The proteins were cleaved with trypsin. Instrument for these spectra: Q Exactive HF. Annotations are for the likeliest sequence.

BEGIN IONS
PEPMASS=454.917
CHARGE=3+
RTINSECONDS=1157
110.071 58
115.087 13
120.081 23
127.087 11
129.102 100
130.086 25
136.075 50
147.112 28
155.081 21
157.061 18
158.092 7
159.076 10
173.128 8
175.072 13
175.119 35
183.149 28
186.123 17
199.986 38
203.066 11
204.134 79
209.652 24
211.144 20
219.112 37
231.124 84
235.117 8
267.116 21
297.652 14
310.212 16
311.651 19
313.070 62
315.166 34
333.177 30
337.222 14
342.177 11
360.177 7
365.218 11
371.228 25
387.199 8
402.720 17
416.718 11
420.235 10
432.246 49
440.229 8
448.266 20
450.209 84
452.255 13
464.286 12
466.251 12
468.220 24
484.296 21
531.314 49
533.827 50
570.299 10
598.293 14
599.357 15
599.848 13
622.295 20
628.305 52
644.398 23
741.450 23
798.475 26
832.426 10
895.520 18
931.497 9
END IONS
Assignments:
129.102: y1-H2O
450.209: b4-H2O
204.134: y2
110.071: immonium H
531.314: y5
432.246: y4
315.166: y3-H2O
333.177: y3
183.149: internal PL-CO
147.112: y1
798.475: y8
130.086: y1-NH3
371.228: y7(2+)
468.220: b4
741.450: y7
644.398: y6
155.081: internal PG
211.144: internal PL
448.266: y9(2+)
622.295: b6
311.651: b6(2+)
895.520: y9
186.123: y2-H2O
310.212: internal PLV
175.072: a2
466.251: b9(2+)
464.286: internal PGPLV
365.218: internal PGPL
127.087: internal PG-CO
416.718: b8(2+)
203.066: b2
420.235: internal KHPG
832.426: b8
931.497: b9
235.117: internal HP
360.177: b7(2+)
Rank 1: SDKHPGPLVVEGK - 99%
Mods: none
Formula: C60H99N17O19
Intensity explained: 58%
Measured neutral mass: 1361.729 Da
Order not shown by the fragments: S1-D2, K3-H4